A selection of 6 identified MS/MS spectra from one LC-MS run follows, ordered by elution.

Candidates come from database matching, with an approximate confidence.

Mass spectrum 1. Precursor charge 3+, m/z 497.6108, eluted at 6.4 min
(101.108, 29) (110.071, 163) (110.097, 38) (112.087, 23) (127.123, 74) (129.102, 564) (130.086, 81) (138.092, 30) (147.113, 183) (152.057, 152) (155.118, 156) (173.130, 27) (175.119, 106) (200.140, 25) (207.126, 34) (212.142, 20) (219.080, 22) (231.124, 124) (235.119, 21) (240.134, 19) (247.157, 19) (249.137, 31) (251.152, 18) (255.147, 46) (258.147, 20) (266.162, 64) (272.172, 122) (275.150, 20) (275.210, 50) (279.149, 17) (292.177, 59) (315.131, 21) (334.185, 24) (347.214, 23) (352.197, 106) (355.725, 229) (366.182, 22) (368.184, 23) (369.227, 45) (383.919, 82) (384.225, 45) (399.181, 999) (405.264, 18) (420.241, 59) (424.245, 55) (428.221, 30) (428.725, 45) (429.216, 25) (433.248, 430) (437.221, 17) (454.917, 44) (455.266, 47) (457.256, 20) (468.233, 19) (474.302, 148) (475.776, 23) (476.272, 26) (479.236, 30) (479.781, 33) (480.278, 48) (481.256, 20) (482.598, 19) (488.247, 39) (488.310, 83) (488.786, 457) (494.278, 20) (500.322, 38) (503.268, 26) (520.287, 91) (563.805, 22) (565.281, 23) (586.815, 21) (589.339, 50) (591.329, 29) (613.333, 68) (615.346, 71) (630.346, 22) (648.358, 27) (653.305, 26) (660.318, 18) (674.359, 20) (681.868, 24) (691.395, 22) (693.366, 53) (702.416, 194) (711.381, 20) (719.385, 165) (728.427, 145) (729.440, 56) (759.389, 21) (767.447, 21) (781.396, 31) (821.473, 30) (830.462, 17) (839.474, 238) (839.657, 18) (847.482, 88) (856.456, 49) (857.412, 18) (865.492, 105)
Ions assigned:
101.11: a1
110.07: imm(H)
112.09: imm(R-NH3)
175.12: y1
249.14: b2-NH3
255.15: y2-NH3
266.16: b2
272.17: y2
347.21: b3-H2O
355.73: y6²⁺
454.92: y12³⁺
468.23: b9²⁺
494.28: b4
563.81: y10²⁺
613.33: y11²⁺
648.36: b6-H2O
681.87: y12²⁺
781.40: b7
Match: KHVEATDPGRKPR
Confidence: 0.90
Mods: none; Formula: C63H107N23O19; Calculated mass: 1489.8114 Da; Matched intensity: 14%; Taxon: Akkermansia muciniphila; Residues the ladder does not order: A5-D7, P8-G9, R10-K11

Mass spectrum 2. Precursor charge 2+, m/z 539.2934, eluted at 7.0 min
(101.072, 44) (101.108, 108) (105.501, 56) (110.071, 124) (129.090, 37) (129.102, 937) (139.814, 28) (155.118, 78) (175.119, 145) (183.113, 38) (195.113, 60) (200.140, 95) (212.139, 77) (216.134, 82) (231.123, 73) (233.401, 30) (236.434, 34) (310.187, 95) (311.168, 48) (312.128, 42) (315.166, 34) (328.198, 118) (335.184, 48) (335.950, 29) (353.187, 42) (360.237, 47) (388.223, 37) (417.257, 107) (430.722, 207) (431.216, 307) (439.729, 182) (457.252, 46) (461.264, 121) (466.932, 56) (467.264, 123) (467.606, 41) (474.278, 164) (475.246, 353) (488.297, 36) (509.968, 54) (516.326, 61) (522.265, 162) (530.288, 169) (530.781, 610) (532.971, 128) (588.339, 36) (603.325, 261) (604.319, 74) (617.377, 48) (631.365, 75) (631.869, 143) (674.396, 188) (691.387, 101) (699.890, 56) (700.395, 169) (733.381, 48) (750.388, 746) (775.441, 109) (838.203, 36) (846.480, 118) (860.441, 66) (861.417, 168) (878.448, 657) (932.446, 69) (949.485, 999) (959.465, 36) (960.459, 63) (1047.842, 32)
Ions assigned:
101.07: imm(Q)
101.11: a1
175.12: y1
183.11: b2-NH3
200.14: b2
310.19: b3-H2O
311.17: b3-NH3
328.20: b3
360.24: y3
430.72: y7-H2O²⁺
431.22: y7-NH3²⁺
439.73: y7²⁺
457.25: b4-H2O
474.28: y4
475.25: y8²⁺
530.29: p-H2O²⁺
530.78: p-NH3²⁺
603.33: y5
750.39: y6
860.44: y7-H2O
861.42: y7-NH3
878.45: y7
949.49: y8
Match: KAQFENKGR
Confidence: 0.99
Mods: none; Formula: C46H76N16O14; Calculated mass: 1076.5727 Da; Matched intensity: 58%; Taxon: Akkermansia muciniphila; Residues the ladder does not order: K7-G8

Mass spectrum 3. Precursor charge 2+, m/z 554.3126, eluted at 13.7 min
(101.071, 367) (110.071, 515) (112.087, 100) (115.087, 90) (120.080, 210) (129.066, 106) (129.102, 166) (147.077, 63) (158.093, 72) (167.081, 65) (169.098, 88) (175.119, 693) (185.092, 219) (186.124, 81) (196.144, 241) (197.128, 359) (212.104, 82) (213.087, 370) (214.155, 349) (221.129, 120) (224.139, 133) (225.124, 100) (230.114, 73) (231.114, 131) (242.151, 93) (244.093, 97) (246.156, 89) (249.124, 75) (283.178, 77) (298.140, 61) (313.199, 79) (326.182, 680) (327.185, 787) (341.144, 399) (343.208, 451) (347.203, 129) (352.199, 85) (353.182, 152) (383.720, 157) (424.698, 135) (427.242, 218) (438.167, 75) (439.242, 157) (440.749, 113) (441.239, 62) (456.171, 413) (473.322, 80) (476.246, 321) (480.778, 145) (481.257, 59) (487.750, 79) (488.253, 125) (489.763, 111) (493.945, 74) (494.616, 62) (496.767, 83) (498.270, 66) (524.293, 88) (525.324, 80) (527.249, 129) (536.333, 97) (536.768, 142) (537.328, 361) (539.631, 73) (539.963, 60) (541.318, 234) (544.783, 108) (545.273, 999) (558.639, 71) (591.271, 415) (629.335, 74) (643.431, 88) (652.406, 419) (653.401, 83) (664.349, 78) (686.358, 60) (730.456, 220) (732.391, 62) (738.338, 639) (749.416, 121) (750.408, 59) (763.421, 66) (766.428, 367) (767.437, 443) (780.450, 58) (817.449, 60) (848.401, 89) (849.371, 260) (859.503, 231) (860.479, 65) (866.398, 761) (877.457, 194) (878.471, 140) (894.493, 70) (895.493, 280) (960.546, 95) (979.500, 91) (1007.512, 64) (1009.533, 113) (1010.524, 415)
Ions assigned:
112.09: imm(R-NH3)
120.08: imm(F)
158.09: y1-NH3
175.12: y1
221.13: a2
231.11: b2-H2O
246.16: y2
249.12: b2
473.32: y4
480.78: y9²⁺
643.43: y6
730.46: y7
859.50: y8
960.55: y9
Match: FTESGIVKAR
Confidence: 0.90
Mods: none; Formula: C49H82N14O15; Calculated mass: 1106.6084 Da; Matched intensity: 12%; Taxon: Akkermansia muciniphila; Residues the ladder does not order: G5-I6, V7-K8
Likely co-fragmented peptide: QIQFDETAR (2+, m/z 554.28): b2 242.15, y3 347.20, y4 476.25, y5 591.27, y6 738.34, y7 866.40

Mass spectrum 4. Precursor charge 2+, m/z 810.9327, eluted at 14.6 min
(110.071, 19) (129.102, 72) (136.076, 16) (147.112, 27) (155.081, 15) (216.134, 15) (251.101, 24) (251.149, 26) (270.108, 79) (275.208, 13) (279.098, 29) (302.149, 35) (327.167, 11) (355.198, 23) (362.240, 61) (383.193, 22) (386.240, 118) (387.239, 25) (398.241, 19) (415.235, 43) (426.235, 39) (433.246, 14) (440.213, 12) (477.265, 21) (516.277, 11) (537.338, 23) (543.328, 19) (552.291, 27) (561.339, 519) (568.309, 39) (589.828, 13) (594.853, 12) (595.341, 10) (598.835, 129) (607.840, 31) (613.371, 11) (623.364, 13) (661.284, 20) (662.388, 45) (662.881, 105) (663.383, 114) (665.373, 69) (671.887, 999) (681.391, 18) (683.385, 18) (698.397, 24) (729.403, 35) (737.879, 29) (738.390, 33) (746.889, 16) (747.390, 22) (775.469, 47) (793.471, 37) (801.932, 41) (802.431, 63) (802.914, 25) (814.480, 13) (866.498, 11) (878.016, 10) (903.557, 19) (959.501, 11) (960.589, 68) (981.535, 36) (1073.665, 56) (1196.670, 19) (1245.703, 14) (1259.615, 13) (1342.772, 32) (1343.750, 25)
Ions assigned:
129.10: y1-H2O
136.08: imm(Y)
147.11: y1
155.08: internal PG
216.13: internal SK
251.10: a2
270.11: internal DPG
275.21: y2
279.10: b2
362.24: y3
383.19: internal PGDL
440.21: internal PGDLG
477.27: y4
537.34: y10²⁺
568.31: internal PGDLGK
594.85: y11²⁺
623.36: y12²⁺
661.28: b6
662.39: y6
662.88: y13-H2O²⁺
663.38: y13-NH3²⁺
671.89: y13²⁺
729.40: y14²⁺
737.88: b14²⁺
775.47: y7
801.93: p-H2O²⁺
802.43: p-NH3²⁺
903.56: y8
960.59: y9
1073.67: y10
1245.70: y12
1259.62: b12
1342.77: y13
Match: YDPGDLGKLGKDSKK
Confidence: 0.99
Mods: none; Formula: C71H117N19O24; Calculated mass: 1619.8519 Da; Matched intensity: 59%; Taxon: Akkermansia muciniphila; Residues the ladder does not order: G10-K11

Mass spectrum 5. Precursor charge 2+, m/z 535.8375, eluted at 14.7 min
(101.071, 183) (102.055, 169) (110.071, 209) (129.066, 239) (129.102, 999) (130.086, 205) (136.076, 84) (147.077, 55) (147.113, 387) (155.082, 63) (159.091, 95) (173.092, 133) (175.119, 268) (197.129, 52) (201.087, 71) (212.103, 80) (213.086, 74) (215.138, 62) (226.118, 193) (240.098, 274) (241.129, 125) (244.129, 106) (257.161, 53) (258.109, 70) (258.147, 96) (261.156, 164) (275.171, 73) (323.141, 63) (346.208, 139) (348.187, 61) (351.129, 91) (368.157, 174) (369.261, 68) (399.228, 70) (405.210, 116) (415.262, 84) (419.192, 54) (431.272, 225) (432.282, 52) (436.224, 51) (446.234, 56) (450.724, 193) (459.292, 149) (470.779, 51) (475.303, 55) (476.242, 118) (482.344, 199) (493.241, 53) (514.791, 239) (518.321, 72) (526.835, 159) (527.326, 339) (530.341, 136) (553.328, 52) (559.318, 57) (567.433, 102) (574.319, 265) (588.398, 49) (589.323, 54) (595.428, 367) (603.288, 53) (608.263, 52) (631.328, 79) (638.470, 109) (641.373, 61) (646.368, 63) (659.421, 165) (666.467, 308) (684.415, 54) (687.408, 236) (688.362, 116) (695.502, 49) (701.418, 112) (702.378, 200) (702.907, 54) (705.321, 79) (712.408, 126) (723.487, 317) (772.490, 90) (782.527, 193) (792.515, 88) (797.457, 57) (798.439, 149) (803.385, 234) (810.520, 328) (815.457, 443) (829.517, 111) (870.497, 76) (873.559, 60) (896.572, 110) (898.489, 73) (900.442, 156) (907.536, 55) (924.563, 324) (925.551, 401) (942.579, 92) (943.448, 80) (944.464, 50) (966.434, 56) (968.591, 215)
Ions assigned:
129.10: y1-H2O
130.09: y1-NH3
147.11: y1
244.13: y2-NH3
261.16: y2
348.19: y3
369.26: b3
405.21: y4
476.24: y5
482.34: b4
526.84: p-H2O²⁺
527.33: p-NH3²⁺
567.43: a5
595.43: b5
638.47: a6
666.47: b6
723.49: b7
782.53: a8
792.52: b8-H2O
810.52: b8
896.57: a9
907.54: b9-NH3
924.56: b9
Match: RVILLAGSNK
Confidence: 0.99
Mods: none; Formula: C47H87N15O13; Calculated mass: 1069.6608 Da; Matched intensity: 37%; Taxon: Akkermansia muciniphila; Residues the ladder does not order: R1-I3
Likely co-fragmented peptide: ATPDELEAAR (2+, m/z 536.77): b2 173.09, y1 175.12, y4 446.23, y5 559.32, y6 688.36, y7 803.39, y8 900.44

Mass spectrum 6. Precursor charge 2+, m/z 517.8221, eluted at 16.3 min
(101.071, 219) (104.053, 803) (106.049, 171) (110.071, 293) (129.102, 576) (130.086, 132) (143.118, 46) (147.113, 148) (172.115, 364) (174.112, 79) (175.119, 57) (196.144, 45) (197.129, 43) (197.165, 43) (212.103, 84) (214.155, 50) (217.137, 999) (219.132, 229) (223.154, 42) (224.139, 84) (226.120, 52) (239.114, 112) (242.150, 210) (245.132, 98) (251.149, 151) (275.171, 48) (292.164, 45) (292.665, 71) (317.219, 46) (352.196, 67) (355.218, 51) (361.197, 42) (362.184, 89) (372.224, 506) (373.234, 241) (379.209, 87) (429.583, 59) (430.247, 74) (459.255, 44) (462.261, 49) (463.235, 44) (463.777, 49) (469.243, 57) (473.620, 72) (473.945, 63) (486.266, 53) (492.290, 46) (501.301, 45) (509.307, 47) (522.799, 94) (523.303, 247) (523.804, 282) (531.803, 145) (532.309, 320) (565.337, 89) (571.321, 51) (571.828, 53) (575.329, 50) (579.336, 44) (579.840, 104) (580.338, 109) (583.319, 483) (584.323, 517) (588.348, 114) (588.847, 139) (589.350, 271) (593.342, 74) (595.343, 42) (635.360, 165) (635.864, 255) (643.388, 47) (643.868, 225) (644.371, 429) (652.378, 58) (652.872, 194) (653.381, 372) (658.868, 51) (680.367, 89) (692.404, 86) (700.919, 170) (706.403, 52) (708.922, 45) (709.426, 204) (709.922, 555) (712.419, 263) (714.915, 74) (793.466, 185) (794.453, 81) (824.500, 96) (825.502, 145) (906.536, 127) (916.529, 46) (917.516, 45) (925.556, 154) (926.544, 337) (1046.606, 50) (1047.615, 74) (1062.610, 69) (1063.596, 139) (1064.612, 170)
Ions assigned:
175.12: y1
509.31: p-NH3²⁺
565.34: y4
680.37: y5
793.47: y6
906.54: y7
Match: KLLDYVKR
Confidence: 0.90
Mods: none; Formula: C48H83N13O12; Calculated mass: 1033.6284 Da; Matched intensity: 4%; Taxon: Akkermansia muciniphila; Residues the ladder does not order: Y5-K7
Likely co-fragmented peptide: MLQLHTIKPNPGAK (3+, m/z 516.63): y1 147.11, b2 245.13, y3 275.17, y4 372.22, y5 486.27, y6 583.32, y8 824.50, b9 1062.61

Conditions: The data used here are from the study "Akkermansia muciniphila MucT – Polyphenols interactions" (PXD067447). Sample from Akkermansia muciniphila ATCC BAA-835. The digestion used trypsin. For these measurements the instrument was Orbitrap Exploris 480 and fragmentation was done by HCD.